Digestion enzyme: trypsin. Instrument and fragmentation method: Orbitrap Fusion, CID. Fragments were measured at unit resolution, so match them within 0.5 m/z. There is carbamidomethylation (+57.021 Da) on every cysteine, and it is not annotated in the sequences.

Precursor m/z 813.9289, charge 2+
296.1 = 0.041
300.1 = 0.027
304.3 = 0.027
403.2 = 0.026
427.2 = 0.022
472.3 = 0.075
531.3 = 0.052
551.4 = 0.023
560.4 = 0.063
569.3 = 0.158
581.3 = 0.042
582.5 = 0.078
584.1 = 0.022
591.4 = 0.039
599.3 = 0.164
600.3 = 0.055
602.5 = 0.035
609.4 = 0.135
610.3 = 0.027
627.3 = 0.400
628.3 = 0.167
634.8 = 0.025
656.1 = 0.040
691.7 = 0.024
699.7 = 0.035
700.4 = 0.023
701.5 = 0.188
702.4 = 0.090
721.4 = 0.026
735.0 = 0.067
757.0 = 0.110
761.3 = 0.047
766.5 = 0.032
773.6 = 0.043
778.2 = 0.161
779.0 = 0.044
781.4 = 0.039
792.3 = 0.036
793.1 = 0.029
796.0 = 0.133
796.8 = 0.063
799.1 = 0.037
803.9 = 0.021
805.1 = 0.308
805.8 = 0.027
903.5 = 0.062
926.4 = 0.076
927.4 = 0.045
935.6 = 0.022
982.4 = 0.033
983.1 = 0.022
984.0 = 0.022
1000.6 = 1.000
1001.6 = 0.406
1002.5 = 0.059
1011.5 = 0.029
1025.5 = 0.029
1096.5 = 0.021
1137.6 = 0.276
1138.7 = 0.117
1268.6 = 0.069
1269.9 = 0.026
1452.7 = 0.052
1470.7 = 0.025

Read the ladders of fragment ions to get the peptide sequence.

Precursor m/z 813.9289 at 2+ works out to 1625.843 Da neutral mass.

We read the y series from the C-terminus, starting from water plus a proton (19.018):
y2 304.3: +285.3 = a gap that could be E + R, or V + W
y3 403.2: +98.9 = V
y4 531.3: +128.1 = K/Q
y5 602.5: +71.2 = A
y6 701.5: +99.0 = V
y8 903.5: +202.0 = a gap that could be A + M, or D + S, or T + T
y9 1000.6: +97.1 = P
y10 1137.6: +137.0 = H
y11 1268.6: +131.0 = M
The whole peptide (MH+) lies 358.3 above the last y ion, matching a stretch of undetermined residues

b fragments, read from the N-terminus, starting with one proton (1.007):
b? 627.3: +626.3 = a stretch of undetermined residues
b? 926.4: +299.1 = a gap that could be L/I + W
b? 1025.5: +99.1 = V
b? 1096.5: +71.0 = A
b? 1452.7: +356.2 = a stretch of undetermined residues
Subtracting water and the last b ion from MH+: 156.1 = R

Across the two ladders, b 1452.7 to the complement of y 304.3: 129.1 = E

Putting the steps together: [358.3]MHP[202.0]VA(K/Q)VER. This is not a full sequence.

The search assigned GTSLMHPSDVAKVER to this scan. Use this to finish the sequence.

The gap of 358.3 is GTSL, calculated 358.185.
The gap of 202.0 is SD, calculated 202.059.
Its calculated mass is 1625.820 Da, and the precursor gives 1625.843.

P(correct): 99%
Assigned peaks: y_9 at 1000.6, y_9 iso1 at 1001.6, b_6 at 627.3, precursor-H2O(2+) at 805.1, y_10 at 1137.6, y_6 at 701.5, b_6 iso1 at 628.3, a_6 at 599.3, y_10(2+) at 569.3, b_6-H2O at 609.4, y_10 iso1 at 1138.7, y_6 iso1 at 702.4, b_9 at 926.4, b_5-H2O at 472.3, y_11 at 1268.6, y_13(2+) at 735.0, y_8 at 903.5, b_14 at 1452.7, y_4 at 531.3, b_9 iso1 at 927.4, y_5 at 602.5, b_10 at 1025.5, y_2 at 304.3, y_3 at 403.2, b_11 at 1096.5